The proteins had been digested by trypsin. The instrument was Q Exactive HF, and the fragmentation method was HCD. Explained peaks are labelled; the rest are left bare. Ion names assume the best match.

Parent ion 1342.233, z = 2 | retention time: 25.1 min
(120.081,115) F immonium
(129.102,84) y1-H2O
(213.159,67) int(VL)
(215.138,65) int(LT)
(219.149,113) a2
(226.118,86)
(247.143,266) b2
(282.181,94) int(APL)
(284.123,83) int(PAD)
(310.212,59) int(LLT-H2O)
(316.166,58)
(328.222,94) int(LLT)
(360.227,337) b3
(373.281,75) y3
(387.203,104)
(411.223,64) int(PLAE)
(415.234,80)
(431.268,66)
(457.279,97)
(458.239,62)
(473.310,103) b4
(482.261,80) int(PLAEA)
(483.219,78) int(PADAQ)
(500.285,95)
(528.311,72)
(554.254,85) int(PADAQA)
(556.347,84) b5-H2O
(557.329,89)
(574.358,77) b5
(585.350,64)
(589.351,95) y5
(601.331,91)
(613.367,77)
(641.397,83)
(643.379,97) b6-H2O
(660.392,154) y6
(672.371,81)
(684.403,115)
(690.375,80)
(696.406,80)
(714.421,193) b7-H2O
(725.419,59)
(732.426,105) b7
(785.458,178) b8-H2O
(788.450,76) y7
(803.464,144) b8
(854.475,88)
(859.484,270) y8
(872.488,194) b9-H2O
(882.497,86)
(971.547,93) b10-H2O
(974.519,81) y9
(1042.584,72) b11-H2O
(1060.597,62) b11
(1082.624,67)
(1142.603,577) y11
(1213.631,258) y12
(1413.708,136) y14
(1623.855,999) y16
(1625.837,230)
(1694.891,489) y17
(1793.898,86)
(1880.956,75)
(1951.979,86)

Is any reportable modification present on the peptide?
No.

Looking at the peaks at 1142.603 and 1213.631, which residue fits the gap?
The spacing comes out at 71.028. That corresponds to alanine (A), residue mass 71.037.

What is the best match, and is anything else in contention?
FVLLTSAASVAPLAEAPADAQASELLK
ID confidence: 0.99

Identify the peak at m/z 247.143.
The peak at m/z 247.143 is b2: the first 2 residues (FV), charge 1+.

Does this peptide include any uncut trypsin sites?
Count: 0.

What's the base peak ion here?
The peak at m/z 1623.855 is the ion y16, which here means the last 16 residues (PLAEAPADAQASELLK), charge 1+.